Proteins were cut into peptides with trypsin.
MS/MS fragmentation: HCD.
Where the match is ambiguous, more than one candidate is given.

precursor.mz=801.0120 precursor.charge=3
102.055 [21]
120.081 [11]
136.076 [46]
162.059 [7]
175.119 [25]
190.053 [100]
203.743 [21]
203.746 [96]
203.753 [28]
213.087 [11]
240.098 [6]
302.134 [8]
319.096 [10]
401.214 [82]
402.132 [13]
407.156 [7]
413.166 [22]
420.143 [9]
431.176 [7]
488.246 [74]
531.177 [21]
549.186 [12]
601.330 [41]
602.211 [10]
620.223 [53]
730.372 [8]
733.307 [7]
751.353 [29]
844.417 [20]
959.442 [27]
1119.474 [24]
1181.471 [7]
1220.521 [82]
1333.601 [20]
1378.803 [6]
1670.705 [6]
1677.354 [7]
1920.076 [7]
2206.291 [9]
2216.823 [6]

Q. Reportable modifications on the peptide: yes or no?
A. Yes. What should be reported: acetylation on the N-terminus, oxidation on M1 and carbamidomethylation on C12.

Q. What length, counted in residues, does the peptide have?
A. Residue count: 20.

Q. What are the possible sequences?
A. (ac)-M(ox)ETEAIDGYITC(cam)DNELSPER (confident)

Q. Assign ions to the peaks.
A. 102.06 = immonium E; 136.08 = immonium Y; 162.06 = a1; 175.12 = y1; 190.05 = b1; 302.13 = int. TEA; 319.10 = b2; 401.21 = y3; 402.13 = b3-H2O; 420.14 = b3; 431.18 = int. ETEA; 488.25 = y4; 531.18 = b4-H2O; 549.19 = b4; 601.33 = y5; 602.21 = b5-H2O; 620.22 = b5; 730.37 = y6; 733.31 = b6; 844.42 = y7; 959.44 = y8; 1119.47 = y9; 1220.52 = y10; 1333.60 = y11

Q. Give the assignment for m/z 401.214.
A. Assignment for m/z 401.214: y3, i.e. the last 3 residues (PER), charge 1+.